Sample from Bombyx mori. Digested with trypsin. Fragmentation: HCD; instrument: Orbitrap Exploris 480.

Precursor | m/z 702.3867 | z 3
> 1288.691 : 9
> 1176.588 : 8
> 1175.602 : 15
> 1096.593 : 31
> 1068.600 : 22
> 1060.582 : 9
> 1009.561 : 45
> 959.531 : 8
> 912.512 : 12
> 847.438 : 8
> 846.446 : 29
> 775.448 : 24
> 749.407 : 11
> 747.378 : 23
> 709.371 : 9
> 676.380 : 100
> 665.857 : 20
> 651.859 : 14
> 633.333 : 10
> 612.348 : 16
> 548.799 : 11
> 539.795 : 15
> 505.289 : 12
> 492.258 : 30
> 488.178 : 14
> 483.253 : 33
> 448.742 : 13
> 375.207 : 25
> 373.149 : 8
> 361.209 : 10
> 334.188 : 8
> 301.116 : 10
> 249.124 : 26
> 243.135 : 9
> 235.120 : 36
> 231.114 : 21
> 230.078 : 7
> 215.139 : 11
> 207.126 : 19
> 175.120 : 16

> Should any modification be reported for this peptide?
No, there is none to report.

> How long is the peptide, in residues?
18 residues long.

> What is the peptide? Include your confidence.
RVENLHFSLPHVPSIFGR, almost certain, 99%

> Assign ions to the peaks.
676.380,y6
1009.561,y9
235.120,internal PH
483.253,b8-H2O++
1096.593,b9
492.258,b8++
375.207,b6++
775.448,y7
1068.600,a9
665.857,b11++
207.126,internal PH-CO
612.348,b5
175.120,y1
539.795,b9-H2O++
448.742,b7++
912.512,y8
505.289,y9++
548.799,b9++
749.407,b6
334.188,internal PHV
Probable co-eluting peptide: EFNDALELDTIVNASGDRK, charge 3, m/z 703.02; its peaks: y6 633.333, y7 747.378, y8 846.446, y9 959.531, y10 1060.582, y11 1175.602, y12 1288.691